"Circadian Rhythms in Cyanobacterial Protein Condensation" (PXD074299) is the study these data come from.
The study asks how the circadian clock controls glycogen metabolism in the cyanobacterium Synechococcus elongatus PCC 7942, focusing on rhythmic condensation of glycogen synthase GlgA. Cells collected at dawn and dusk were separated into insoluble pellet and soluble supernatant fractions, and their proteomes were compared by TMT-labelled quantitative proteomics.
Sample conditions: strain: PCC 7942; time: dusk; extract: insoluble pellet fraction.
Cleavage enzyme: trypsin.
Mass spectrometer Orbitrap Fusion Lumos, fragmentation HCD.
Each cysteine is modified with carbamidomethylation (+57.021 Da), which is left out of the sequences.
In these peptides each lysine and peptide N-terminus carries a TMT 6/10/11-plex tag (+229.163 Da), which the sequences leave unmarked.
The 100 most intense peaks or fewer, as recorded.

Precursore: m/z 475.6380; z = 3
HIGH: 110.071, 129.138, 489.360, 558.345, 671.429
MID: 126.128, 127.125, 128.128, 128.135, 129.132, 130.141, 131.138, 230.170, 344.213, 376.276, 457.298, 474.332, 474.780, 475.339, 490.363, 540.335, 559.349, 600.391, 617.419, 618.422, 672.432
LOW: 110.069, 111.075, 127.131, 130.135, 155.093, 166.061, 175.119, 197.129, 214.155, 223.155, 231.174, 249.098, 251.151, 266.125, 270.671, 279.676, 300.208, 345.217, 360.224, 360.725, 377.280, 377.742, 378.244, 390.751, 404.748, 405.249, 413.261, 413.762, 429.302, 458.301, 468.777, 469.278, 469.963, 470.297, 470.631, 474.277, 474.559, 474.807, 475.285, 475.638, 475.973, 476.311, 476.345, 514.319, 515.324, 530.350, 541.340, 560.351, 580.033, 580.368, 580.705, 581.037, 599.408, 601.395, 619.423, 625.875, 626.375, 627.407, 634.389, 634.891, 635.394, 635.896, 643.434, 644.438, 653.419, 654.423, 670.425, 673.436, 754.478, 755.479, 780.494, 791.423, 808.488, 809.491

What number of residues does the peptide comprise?
A total of 8 residues.

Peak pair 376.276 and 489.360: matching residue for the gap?
A residue mass of 113.084, that of leucine or isoleucine (L/I), matches the observed gap of 113.084.

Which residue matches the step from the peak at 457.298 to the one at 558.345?
Gap 101.047: threonine (T), residue mass 101.048.

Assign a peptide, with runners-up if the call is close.
  NLTLHQLK (0.99)

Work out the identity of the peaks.
110.071 immonium H, 111.075 immonium H iso1, 126.128 reporter ion, 127.125 reporter ion, 127.131 reporter ion, 128.128 reporter ion, 128.135 reporter ion, 129.132 reporter ion, 129.138 reporter ion, 130.135 reporter ion, 130.141 reporter ion, 131.138 reporter ion, 223.155 int. LH-CO, 230.170 intact tag, 231.174 intact tag iso1, 251.151 int. LH, 266.125 int. HQ, 344.213 b1, 345.217 b1 iso1, 376.276 y1, 377.280 y1 iso1, 377.742 y4(2+), 378.244 y4(2+) iso1, 404.748 b5(2+), 405.249 b5(2+) iso1, 429.302 a2, 457.298 b2, 458.301 b2 iso1, 468.777 b6(2+), 469.278 b6(2+) iso1, 469.963 p-NH3(3+), 470.297 p-NH3(3+) iso1, 470.631 p-NH3(3+) iso2, 475.638 p(3+), 475.973 p(3+) iso1, 476.311 p(3+) iso2, 489.360 y2, 490.363 y2 iso1, 530.350 a3, 540.335 b3-H2O, 541.340 b3-H2O iso1, 558.345 b3, 559.349 b3 iso1, 560.351 b3 iso2, 599.408 y3-H2O, 600.391 y3-NH3, 601.395 y3-NH3 iso1, 617.419 y3, 618.422 y3 iso1, 619.423 y3 iso2, 643.434 a4, 644.438 a4 iso1, 653.419 b4-H2O, 654.423 b4-H2O iso1, 671.429 b4, 672.432 b4 iso1, 673.436 b4 iso2, 754.478 y4, 755.479 y4 iso1, 780.494 a5, 808.488 b5, 809.491 b5 iso1

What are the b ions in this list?
b1, b2, b3, b4, b5 and b6.

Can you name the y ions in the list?
y1, y2, y3 and y4.

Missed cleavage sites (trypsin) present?
No missed sites.